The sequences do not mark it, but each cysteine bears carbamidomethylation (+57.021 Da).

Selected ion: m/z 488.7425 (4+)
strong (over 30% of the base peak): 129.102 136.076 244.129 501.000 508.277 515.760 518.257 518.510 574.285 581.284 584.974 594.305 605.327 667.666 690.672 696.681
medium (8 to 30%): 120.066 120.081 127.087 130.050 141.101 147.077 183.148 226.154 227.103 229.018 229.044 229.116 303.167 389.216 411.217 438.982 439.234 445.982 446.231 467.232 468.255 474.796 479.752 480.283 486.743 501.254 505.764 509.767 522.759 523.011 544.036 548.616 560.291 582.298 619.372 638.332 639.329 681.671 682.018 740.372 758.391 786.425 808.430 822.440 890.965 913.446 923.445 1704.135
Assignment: KETKSEETLDEGPPKYT
Conf.: 90%
Modifications: none | Molecular formula: C84H134N20O33 | Calculated monoisotopic mass: 1950.9422 Da | Error: -0.7 ppm | Intensity explained: 15% | Backbone bonds with an ion: 6 of 16 | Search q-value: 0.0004 | Species: Homo sapiens | Neutral mass: 1950.941 Da | Residues whose order the peaks leave open: K1-T8, L9-D10, E11-G12, K15-Y16
Ions assigned: 120.07 (y1) | 411.22 (y3) | 508.28 (y4) | 605.33 (y5) | 303.17 (y5^2) | 467.23 (b8^2) | 581.28 (b10^2) | 501.25 (y9-18^2) | 136.08 (immonium Y)

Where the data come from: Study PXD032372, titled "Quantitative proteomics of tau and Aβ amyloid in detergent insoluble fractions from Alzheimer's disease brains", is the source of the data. Organism: Homo sapiens. Experimental condition: material: frontal cortex; clinical group: Alzheimer's disease. Proteins were cut into peptides with Lys-N. MS2 spectra: HCD, acquired on Orbitrap Eclipse.